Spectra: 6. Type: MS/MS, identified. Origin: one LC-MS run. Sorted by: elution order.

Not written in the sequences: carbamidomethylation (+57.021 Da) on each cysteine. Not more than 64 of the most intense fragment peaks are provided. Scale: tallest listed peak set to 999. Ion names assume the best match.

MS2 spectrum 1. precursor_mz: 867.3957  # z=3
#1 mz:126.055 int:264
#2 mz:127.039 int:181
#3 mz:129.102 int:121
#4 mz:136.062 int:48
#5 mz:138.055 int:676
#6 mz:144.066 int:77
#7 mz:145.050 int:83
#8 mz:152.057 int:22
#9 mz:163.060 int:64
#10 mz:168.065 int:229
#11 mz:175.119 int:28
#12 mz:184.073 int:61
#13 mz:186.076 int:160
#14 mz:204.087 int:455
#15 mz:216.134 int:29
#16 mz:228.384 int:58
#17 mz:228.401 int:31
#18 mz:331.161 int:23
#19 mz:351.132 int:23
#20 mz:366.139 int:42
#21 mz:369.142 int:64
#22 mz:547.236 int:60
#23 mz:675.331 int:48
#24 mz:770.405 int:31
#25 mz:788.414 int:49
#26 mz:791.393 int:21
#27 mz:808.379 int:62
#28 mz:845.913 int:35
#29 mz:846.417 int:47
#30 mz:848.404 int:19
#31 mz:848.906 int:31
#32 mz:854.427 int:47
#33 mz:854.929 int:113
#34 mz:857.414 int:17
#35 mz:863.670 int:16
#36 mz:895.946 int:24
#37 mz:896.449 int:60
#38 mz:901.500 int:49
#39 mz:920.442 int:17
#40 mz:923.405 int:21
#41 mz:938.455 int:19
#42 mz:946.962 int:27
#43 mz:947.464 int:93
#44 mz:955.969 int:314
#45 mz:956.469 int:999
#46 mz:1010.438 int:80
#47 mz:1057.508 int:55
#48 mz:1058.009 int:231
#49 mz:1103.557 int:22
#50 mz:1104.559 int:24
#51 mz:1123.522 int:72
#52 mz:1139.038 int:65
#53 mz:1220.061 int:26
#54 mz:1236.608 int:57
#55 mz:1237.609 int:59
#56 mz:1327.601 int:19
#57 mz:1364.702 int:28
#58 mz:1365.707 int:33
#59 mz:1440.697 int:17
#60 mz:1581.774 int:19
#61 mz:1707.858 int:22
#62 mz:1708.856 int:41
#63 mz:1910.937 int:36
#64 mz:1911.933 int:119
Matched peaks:
y1+ +R 175.12
y8+ 920.44
b2+ +SK 216.13
b3+ +D 331.16
b5+ +TD 547.24
b6+ +K 675.33
b7+ +L 788.41
b8+ +L 901.50
b10+ +SD 1103.56
b7-H2O+ 770.41
HexNAc fragment oxonium 138.06
HexNAc fragment oxonium 144.07
HexNAc-2H2O oxonium 168.07
HexNAc-H2O oxonium 186.08
HexNAc oxonium 204.09
HexHexNAc oxonium 366.14
Y0++ 854.43
Y1++ 955.97
Y2++ 1057.51
Y0+ 1707.86
Y1+ 1910.94
b10+ 13C 1104.56
Y0+ 13C 1708.86
Possible peptides:
1. SKDTDKLLSDTN[+892.3172]NTR, 0.90
Mass error: +1.7 ppm
Cleavages seen: 8 of 14

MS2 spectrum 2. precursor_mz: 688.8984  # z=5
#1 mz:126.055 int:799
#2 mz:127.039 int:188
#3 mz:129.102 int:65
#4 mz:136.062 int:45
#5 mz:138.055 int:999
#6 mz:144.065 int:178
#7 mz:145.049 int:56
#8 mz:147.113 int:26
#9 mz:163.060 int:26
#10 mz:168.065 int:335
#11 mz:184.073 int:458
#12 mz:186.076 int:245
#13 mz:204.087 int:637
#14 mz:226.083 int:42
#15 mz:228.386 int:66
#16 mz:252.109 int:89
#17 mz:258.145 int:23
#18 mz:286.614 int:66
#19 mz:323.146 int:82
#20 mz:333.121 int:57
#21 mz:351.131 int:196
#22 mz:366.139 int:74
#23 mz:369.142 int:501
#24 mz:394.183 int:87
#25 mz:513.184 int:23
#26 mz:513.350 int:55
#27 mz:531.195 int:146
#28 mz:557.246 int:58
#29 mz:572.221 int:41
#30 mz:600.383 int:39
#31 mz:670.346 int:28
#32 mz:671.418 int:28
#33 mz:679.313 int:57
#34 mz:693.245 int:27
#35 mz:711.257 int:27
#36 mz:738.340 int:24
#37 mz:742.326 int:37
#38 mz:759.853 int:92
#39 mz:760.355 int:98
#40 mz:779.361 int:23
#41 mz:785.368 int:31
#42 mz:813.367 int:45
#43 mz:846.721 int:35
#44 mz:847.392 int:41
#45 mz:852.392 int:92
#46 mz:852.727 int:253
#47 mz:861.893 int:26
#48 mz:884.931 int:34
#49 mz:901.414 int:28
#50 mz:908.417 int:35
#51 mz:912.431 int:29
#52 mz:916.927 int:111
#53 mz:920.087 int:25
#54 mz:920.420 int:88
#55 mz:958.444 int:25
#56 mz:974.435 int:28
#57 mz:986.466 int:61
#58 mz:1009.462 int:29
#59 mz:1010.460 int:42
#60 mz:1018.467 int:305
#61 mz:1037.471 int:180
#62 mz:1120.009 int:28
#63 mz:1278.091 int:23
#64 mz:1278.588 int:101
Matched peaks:
y1+ +K 147.11
b3+ +GGH 252.11
b4+ +A 323.15
b5+ +A 394.18
b6+ +Y 557.25
b8+ +GQ 742.33
b9+ +A 813.37
b10+ +V 912.43
y1-H2O+ 129.10
a9+ 785.37
HexNAc fragment oxonium 138.06
HexNAc fragment oxonium 144.07
HexNAc-2H2O oxonium 168.07
HexNAc-H2O oxonium 186.08
HexNAc oxonium 204.09
HexHexNAc oxonium 366.14
Y1+++ 679.31
Y0++ 916.93
Y1++ 1018.47
Y2++ 1120.01
Possible peptides:
1. GGHAAYGQAVNYHM[+15.9949]VNK carrying about 1607 Da of N-glycan of unsettled composition, taking the precursor as the M+1 isotope peak, 0.90

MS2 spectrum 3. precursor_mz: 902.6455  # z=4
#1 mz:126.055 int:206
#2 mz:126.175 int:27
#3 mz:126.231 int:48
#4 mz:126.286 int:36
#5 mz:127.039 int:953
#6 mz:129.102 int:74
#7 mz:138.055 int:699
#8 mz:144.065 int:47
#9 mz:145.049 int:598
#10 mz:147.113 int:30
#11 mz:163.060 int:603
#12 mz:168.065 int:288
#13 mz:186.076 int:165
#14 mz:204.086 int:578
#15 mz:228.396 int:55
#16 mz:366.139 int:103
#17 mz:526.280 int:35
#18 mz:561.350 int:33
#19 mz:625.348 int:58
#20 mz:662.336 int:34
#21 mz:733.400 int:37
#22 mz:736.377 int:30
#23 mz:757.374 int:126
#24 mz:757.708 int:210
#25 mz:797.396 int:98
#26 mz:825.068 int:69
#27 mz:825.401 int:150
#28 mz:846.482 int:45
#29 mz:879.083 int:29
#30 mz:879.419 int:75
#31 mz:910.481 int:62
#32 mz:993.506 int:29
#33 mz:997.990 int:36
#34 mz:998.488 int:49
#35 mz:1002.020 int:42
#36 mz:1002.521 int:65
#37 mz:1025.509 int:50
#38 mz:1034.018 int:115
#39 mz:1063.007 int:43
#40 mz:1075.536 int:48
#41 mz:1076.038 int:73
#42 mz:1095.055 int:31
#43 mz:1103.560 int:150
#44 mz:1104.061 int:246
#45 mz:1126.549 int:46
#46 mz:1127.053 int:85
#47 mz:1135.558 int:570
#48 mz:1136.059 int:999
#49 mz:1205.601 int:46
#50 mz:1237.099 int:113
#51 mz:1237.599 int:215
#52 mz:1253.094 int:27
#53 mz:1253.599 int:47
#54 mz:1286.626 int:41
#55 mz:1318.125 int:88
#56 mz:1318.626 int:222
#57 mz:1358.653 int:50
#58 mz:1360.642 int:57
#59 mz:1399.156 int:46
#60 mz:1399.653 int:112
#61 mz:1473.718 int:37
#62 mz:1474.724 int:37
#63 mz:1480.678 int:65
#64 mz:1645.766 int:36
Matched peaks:
y1+ +K 147.11
y6+ 662.34
b4+ 526.28
b5+ +V 625.35
b7+ +GD 797.40
b8+ +L 910.48
y1-H2O+ 129.10
b5-CH4SO+ 561.35
b7-CH4SO+ 733.40
b8-CH4SO+ 846.48
HexNAc fragment oxonium 138.06
HexNAc fragment oxonium 144.07
HexNAc-2H2O oxonium 168.07
HexNAc-H2O oxonium 186.08
HexNAc oxonium 204.09
HexHexNAc oxonium 366.14
Y1+++ 757.37
Y2+++ 825.07
Y3+++ 879.08
Y0++ 1034.02
Y1++ 1135.56
Y2++ 1237.10
Y3++ 1318.13
Y4++ 1399.16
Y1+++ 13C 757.71
Y2+++ 13C 825.40
Y3+++ 13C 879.42
Y1++ 13C 1136.06
Y2++ 13C 1237.60
Y3++ 13C 1318.63
Y4++ 13C 1399.65
Possible peptides:
1. KM[+15.9949]IHVGDLPFHN[+1540.5285]GTEVEK, 0.90
Mass error: -0.3 ppm
Cleavages seen: 6 of 17

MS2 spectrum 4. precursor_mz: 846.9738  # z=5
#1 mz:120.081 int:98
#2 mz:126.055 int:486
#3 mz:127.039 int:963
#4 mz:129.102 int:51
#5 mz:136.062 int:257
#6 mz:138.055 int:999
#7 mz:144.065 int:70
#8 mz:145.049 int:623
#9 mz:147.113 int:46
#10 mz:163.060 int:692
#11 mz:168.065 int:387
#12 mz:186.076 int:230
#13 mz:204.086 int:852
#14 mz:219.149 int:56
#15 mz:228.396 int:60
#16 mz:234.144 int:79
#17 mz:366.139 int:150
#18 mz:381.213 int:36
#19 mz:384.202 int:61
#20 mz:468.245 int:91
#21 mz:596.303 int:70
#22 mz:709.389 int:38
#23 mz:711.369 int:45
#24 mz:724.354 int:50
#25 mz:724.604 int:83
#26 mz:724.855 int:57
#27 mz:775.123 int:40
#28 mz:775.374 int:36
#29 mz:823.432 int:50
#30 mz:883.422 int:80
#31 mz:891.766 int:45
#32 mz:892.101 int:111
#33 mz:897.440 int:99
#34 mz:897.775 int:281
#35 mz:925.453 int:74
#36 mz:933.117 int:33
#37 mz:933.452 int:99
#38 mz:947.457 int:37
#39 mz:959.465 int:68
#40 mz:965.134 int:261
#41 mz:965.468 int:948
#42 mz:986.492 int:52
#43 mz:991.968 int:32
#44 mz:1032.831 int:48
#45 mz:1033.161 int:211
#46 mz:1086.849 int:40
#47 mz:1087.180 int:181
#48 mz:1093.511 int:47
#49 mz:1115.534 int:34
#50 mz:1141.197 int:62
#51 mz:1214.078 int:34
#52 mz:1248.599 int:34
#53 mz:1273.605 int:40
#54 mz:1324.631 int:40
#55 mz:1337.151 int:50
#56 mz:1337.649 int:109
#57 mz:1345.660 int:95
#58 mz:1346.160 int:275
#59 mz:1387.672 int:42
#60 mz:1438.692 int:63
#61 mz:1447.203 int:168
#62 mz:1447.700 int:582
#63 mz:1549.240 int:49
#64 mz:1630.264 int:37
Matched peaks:
y1+ +K 147.11
y2+ +S 234.14
y3+ +F 381.21
y4+ +S 468.25
y5+ +Q 596.30
y6+ +I 709.39
y7+ +N 823.43
y8+ +Y 986.49
y9+ +E 1115.53
y11+ +GT 1273.61
b3+ +VFH 384.20
b6+ +NGR 711.37
y1-H2O+ 129.10
y21-NH3++ 1214.08
a2+ 219.15
HexNAc fragment oxonium 138.06
HexNAc fragment oxonium 144.07
HexNAc-2H2O oxonium 168.07
HexNAc-H2O oxonium 186.08
HexNAc oxonium 204.09
HexHexNAc oxonium 366.14
Y0+++ 897.44
Y1+++ 965.13
Y2+++ 1032.83
Y3+++ 1086.85
Y0++ 1345.66
Y1++ 1447.20
imm. F 120.08
Y0+++ 13C 897.78
Y0++ 13C 1346.16
Possible peptides:
1. VFHNGRPYGKFN[+1540.5285]GTEYNIQSFSK, 0.90
Mass error: +0.1 ppm
Cleavages seen: 12 of 22

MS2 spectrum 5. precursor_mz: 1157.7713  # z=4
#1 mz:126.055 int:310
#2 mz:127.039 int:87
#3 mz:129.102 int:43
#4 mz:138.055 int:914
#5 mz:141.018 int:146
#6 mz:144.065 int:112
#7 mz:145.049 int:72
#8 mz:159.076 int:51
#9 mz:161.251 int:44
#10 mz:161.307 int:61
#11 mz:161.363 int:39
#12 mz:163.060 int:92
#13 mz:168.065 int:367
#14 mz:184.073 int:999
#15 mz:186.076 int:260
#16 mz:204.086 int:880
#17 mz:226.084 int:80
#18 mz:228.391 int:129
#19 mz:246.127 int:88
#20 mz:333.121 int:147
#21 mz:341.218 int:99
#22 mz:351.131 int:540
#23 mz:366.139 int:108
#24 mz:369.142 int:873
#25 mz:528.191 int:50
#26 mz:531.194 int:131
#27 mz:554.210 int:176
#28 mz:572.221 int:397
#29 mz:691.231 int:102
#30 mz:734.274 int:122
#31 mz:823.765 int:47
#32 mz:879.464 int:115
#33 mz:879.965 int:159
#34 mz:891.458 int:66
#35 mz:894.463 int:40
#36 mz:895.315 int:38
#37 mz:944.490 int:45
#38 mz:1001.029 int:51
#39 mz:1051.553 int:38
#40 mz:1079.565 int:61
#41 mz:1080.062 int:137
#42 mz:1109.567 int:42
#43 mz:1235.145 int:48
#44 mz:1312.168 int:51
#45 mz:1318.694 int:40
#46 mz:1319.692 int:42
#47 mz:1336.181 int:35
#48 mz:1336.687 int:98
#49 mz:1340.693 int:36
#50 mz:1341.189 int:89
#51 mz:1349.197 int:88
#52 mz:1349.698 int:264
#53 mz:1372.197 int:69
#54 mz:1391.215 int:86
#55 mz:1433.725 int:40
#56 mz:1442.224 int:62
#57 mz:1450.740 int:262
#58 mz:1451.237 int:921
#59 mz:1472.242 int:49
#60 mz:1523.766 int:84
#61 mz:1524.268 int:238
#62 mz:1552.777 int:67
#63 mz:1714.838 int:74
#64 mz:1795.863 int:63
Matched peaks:
y12+ 1318.69
y15++ +PWR 879.46
y19++ 1079.57
b2+ +SA 159.08
b18++ 944.49
HexNAc fragment oxonium 138.06
HexNAc fragment oxonium 144.07
HexNAc-2H2O oxonium 168.07
HexNAc-H2O oxonium 186.08
HexNAc oxonium 204.09
HexHexNAc oxonium 366.14
Hex2HexNAc oxonium 528.19
Y0++ 1349.20
Y1++ 1450.74
Y1+Fuc++ 1523.77
y15++ 13C 879.97
y19++ 13C 1080.06
y12+ 13C 1319.69
Y0++ 13C 1349.70
Y1+Fuc++ 13C 1524.27
Possible peptides:
1. SAAPVN[+1930.6923]GTLEPWRPISPNHISPNSR, 0.90
Mass error: -3.1 ppm
Cleavages seen: 5 of 24

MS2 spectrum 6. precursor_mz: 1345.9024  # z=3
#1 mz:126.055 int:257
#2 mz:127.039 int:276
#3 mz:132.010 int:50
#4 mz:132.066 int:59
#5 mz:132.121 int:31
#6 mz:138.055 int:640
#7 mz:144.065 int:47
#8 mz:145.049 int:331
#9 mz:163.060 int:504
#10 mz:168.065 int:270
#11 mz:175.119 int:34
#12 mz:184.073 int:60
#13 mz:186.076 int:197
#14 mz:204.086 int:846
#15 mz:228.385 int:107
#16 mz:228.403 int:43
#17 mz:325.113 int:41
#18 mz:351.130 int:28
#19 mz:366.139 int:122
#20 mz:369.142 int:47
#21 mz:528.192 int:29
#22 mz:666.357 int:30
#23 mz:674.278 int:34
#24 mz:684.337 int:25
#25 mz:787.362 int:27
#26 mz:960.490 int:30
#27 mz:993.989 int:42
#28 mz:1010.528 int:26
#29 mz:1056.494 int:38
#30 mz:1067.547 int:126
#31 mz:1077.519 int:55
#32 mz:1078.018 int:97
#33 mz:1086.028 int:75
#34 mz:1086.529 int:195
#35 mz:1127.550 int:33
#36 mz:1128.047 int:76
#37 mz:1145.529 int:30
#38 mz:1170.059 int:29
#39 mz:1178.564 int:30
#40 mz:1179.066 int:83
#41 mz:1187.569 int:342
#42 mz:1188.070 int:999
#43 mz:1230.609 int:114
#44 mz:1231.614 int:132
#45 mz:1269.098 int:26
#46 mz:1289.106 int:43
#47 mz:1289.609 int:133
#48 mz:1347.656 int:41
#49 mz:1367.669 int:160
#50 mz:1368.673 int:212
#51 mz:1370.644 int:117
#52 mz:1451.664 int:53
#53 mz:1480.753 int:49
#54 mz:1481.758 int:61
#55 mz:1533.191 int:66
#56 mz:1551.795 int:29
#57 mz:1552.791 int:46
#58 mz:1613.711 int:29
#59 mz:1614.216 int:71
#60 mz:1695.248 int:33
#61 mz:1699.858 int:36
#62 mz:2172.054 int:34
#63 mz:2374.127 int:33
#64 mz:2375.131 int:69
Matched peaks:
y1+ +R 175.12
y6+ 666.36
y10+ 1010.53
y11+ +G 1067.55
y12+ +Y 1230.61
y13+ +H 1367.67
y13++ 684.34
y14+ +I 1480.75
y15+ +A 1551.80
b7-NH3+ 674.28
b8-NH3+ 787.36
HexNAc fragment oxonium 138.06
HexNAc fragment oxonium 144.07
HexNAc-2H2O oxonium 168.07
HexNAc-H2O oxonium 186.08
HexNAc oxonium 204.09
HexHexNAc oxonium 366.14
Hex2HexNAc oxonium 528.19
Y0++ 1086.03
Y1++ 1187.57
Y2++ 1289.11
Y1+ 2374.13
y12+ 13C 1231.61
y13+ 13C 1368.67
y14+ 13C 1481.76
y15+ 13C 1552.79
Y1+ 13C 2375.13
Possible peptides:
1. AN[+1864.6342]GTEFAIHYGSGSLSGFLSR, 0.90
Mass error: +1.7 ppm
Cleavages seen: 8 of 20

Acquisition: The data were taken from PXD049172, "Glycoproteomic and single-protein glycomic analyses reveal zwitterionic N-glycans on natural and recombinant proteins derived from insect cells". Organisms in this study: Spodoptera frugiperda and Trichoplusia ni. Sample conditions: strain: Sf9; material: whole cell lysate; medium: IPL-41 medium without additives; time: 4 days; extract: tryptic glycopeptides, IP-HILIC enriched; fraction: IP-HILIC fraction 35. Proteolysis: trypsin. Recorded on Orbitrap Exploris 480.